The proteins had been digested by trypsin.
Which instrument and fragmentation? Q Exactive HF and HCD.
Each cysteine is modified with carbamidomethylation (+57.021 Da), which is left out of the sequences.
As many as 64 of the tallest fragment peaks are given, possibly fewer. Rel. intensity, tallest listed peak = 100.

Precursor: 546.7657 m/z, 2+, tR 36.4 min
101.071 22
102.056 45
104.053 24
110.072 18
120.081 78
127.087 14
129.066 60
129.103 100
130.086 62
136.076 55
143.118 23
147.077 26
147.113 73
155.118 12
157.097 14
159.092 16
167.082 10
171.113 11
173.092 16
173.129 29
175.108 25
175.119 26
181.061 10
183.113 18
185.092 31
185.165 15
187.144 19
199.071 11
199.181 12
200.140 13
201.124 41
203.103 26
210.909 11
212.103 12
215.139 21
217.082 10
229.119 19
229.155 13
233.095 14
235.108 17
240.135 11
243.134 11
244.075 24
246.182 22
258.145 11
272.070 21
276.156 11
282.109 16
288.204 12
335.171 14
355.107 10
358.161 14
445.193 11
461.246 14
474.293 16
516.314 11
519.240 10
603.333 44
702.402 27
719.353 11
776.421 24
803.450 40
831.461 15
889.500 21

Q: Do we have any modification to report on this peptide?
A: No modifications to list.

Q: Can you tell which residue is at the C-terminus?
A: Lysine, i.e. K.

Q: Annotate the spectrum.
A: 147.11: y1 | 246.18: y2 | 474.29: y4 | 603.33: y5 | 702.40: y6 | 803.45: y7 | 129.10: y1-H2O | 130.09: y1-NH3 | 229.16: y2-NH3 | 272.07: b2-H2O | 102.06: a1 | 358.16: int EDL | 445.19: int TVED

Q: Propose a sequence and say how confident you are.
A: ECTVEDLVK
How sure: 0.99

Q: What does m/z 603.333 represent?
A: m/z: 603.333 | Ion: y5 | Description: the last 5 residues (EDLVK), charge 1+

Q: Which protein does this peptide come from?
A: DNA damage-binding protein 1-like (LOC116287078, A0A6P8HA27, Actinia tenebrosa), residues 1133 to 1141.

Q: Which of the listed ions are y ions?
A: y1, y2, y4, y5, y6 and y7.